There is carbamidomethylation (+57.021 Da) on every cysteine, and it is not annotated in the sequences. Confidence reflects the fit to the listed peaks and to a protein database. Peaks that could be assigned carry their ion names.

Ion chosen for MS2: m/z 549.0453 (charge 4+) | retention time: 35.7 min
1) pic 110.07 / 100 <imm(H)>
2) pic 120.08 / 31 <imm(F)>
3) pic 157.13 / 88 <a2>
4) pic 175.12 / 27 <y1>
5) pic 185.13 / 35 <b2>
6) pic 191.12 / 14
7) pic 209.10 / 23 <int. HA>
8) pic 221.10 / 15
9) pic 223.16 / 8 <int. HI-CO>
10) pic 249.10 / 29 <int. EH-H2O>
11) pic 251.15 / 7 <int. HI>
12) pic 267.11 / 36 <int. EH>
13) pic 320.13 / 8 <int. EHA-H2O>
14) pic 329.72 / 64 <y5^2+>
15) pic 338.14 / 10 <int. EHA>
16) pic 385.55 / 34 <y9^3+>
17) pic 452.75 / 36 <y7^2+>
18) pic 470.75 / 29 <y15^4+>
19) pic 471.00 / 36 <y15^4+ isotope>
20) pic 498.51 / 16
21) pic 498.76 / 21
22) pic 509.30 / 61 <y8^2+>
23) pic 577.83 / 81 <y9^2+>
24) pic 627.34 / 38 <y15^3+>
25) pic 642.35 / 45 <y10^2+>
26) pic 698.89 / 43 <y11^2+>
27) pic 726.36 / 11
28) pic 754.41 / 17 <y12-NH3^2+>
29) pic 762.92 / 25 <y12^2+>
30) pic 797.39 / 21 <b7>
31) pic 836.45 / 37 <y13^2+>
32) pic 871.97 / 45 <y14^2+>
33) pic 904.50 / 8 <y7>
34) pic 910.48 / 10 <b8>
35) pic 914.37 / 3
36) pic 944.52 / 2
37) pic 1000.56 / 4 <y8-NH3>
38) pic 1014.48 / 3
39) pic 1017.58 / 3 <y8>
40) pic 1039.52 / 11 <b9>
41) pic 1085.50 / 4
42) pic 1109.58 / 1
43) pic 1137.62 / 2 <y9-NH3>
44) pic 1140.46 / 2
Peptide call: ALEHAFQLEHIMDLTRLR
How sure: secure
Mods: none
Mass error: -0.2 ppm
Explained intensity: 92%
Bonds covered: 12 of 17
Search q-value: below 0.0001
From protein: Cytoplasmic dynein 1 heavy chain 1 (DYNC1H1, Q14204)
Location: 2436-2453
Species: Homo sapiens
Measured neutral mass: 2192.152 Da

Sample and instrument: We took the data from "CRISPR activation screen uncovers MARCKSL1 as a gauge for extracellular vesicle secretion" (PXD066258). The sample originates from Homo sapiens. Protease used: trypsin. The data were collected using HCD fragmentation.